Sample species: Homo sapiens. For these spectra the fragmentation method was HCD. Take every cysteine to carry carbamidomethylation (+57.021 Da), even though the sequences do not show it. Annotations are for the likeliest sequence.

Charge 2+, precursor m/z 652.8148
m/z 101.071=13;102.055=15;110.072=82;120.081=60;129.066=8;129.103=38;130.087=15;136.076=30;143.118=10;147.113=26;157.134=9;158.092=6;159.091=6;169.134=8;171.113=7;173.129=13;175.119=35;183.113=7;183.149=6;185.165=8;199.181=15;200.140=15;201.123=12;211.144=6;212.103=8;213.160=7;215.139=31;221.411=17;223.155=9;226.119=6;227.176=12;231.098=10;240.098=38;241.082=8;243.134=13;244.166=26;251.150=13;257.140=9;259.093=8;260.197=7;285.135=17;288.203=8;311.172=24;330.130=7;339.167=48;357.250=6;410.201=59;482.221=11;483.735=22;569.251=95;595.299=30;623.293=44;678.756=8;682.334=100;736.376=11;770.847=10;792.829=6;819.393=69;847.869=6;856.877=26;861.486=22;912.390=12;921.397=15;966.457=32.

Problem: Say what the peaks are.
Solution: y1 at 175.119, y3 at 482.221, y4 at 569.251, y5 at 682.334, y6 at 819.393, y6^2 at 410.201, y7 at 966.457, y7^2 at 483.735, b2 at 240.098, b3 at 339.167, b5 at 623.293, b6 at 736.376, y1-17 at 158.092, a2 at 212.103, a3 at 311.172, a5 at 595.299, internal IS-28 at 173.129, internal IS-18 at 183.113, internal IS at 201.123, internal HI-28 at 223.155, internal HI at 251.150, internal FH-28 at 257.140, internal FH at 285.135, imm Q at 101.071, imm H at 110.072, imm F at 120.081

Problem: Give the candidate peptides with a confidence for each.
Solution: [Gln->pyro-Glu]-QQVFHISCFR, confident

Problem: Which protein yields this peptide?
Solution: LIM domain and actin-binding protein 1 (LIMA1, Q9UHB6), residues 407 to 416.

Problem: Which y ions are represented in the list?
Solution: y1, y3, y4, y5, y6 and y7.

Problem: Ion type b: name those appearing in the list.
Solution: b2, b3, b5 and b6.

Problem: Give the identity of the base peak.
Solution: m/z 682.334: y5, the last 5 residues (ISCFR), charge 1+.